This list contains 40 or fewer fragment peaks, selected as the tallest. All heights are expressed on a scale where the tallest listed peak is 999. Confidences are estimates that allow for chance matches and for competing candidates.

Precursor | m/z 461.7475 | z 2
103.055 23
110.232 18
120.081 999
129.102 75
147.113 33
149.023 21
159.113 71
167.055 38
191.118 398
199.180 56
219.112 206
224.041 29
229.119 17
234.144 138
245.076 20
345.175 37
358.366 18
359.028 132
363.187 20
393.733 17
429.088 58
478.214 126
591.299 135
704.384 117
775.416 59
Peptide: FALIDESK
Reliability: 99%
Mods: none
Explained intensity: 83%
Bonds covered: 7 of 7
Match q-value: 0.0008
Precursor neutral mass: 921.480 Da
Order not fixed by the main ion series: none
Fragment assignments:
120.081 → imm(F)
129.102 → y1-18
147.113 → y1
191.118 → a2
219.112 → b2
229.119 → ID internal
234.144 → y2
245.076 → DE internal
345.175 → y3-18
363.187 → y3
478.214 → y4
591.299 → y5
704.384 → y6
775.416 → y7

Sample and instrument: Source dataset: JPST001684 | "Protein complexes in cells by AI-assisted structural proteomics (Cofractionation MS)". Derived from Bacillus subtilis subsp. subtilis str. 168. Sample conditions: strain: 168. Peptides were produced with trypsin as the protease. Analysis was carried out on Q Exactive.